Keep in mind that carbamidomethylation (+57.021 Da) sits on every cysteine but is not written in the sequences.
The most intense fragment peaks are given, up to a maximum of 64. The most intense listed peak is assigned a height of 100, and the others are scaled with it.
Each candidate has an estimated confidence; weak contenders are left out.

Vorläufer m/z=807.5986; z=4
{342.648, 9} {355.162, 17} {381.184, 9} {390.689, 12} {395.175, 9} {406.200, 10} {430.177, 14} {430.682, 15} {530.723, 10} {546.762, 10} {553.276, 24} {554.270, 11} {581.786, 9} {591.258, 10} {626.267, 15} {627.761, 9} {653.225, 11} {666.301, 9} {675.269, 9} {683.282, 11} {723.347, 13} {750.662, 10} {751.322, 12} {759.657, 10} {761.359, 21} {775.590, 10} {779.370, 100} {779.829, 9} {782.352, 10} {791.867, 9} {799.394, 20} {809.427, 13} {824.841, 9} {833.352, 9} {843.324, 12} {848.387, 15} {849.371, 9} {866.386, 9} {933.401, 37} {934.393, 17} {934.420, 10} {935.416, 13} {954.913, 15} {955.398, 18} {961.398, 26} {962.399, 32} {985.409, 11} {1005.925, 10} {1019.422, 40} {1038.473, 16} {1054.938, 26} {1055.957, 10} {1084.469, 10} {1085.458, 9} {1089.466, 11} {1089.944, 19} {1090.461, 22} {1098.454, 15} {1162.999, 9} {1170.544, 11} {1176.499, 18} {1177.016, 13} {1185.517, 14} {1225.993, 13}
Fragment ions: [(779.370, "y7"), (1019.422, "b17++"), (933.401, "y9"), (1054.938, "b18++"), (553.276, "y5"), (761.359, "y7-H2O"), (1089.944, "b19-NH3++"), (1176.499, "b21++"), (430.682, "y8-NH3++ iso1"), (1098.454, "b19++"), (954.913, "b16++"), (430.177, "y8-NH3++"), (843.324, "b7"), (683.282, "b6"), (1089.466, "b19-H2O++"), (849.371, "b23+++"), (381.184, "y7-H2O++"), (833.352, "b14-NH3++"), (627.761, "b11-H2O++")]
Proposed sequence: LHCNSACLTNTIHCPEEASVGN(-17.03)PEGAFMK
Est. probability: 0.40
Not ruled out: anything else (prob. 0.60)

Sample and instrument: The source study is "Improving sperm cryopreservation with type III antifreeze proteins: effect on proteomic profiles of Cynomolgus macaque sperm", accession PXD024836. Sample details: organism: Macaca fascicularis; material: sperm. Digestion was done with trypsin. Spectra were acquired on timsTOF Pro.